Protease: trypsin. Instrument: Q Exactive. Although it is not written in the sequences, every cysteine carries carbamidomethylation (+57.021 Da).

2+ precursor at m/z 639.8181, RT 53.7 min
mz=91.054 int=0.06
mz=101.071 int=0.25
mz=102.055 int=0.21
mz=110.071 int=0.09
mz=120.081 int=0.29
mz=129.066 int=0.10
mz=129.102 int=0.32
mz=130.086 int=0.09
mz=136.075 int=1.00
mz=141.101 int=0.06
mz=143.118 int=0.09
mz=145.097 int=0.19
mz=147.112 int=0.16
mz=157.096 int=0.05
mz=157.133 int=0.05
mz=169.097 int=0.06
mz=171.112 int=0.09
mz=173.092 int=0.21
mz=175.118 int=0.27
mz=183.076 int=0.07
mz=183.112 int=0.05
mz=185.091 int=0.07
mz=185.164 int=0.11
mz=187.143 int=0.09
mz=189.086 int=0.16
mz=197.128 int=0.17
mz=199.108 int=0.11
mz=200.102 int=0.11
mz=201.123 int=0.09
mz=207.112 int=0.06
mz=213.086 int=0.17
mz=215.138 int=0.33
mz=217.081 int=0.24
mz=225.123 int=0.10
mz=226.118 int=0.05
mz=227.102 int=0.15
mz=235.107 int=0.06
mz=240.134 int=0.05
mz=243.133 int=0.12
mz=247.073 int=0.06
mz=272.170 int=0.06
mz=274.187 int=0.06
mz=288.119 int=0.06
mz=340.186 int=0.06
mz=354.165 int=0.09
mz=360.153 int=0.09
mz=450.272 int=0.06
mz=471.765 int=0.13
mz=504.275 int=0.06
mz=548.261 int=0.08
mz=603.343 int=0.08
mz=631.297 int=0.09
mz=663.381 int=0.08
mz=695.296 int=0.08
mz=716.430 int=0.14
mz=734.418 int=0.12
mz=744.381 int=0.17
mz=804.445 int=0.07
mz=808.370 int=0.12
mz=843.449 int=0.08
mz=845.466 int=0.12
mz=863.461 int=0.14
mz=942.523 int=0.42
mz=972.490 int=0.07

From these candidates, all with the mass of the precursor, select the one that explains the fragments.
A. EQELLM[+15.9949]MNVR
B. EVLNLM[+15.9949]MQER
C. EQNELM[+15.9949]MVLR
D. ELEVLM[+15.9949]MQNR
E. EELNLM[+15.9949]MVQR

D, which is ELEVLM[+15.9949]MQNR. Matching b and y ions: 2 for A, 1 for B, 1 for C, 5 for D and 1 for E.

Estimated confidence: very likely, 85%
Peak assignments: y1 (175.118), y4 (548.261), y5 (695.296), y6 (808.370), b2 (243.133), y6-CH4SO (744.381), y7-CH4SO (843.449), y8-CH4SO (972.490), b2-H2O (225.123), b3-H2O (354.165), a1 (102.055), a2 (215.138), prec-NH3^2+ (631.297), Q immonium (101.071)